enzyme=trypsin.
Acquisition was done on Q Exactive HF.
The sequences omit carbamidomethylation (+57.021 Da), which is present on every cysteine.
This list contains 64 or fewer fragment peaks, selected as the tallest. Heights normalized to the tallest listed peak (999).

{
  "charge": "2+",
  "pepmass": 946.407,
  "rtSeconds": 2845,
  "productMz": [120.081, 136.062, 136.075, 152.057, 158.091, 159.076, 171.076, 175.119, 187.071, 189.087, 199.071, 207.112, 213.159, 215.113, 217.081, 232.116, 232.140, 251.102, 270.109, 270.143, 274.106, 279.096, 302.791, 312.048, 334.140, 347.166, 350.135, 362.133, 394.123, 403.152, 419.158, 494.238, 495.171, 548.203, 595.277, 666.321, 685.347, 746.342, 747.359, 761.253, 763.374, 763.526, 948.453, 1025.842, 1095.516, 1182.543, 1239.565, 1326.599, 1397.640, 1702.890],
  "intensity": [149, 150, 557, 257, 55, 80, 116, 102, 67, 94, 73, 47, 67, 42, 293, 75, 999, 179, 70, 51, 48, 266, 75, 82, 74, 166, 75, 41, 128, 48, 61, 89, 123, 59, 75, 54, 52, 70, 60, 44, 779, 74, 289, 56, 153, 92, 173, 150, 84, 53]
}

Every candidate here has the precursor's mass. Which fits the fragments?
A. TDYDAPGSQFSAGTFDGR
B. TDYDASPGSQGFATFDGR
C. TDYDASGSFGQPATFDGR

Option C, TDYDASGSFGQPATFDGR.

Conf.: confident, 99%
Fragment matches: 120.081 imm(F); 136.075 imm(Y); 158.091 y1-NH3; 159.076 int AS; 175.119 y1; 187.071 int DA; 189.087 a2; 199.071 b2-H2O; 215.113 y2-NH3; 217.081 b2; 232.140 y2; 251.102 int DY-CO; 270.143 int PAT; 279.096 int DY; 347.166 y3; 350.135 int YDA; 362.133 b3-H2O; 394.123 int DYD; 494.238 y4; 495.171 b4; 548.203 b5-H2O; 595.277 y5; 666.321 y6; 746.342 y7-NH3; 763.374 y7; 948.453 y9; 1095.516 y10; 1182.543 y11; 1239.565 y12; 1326.599 y13; 1397.640 y14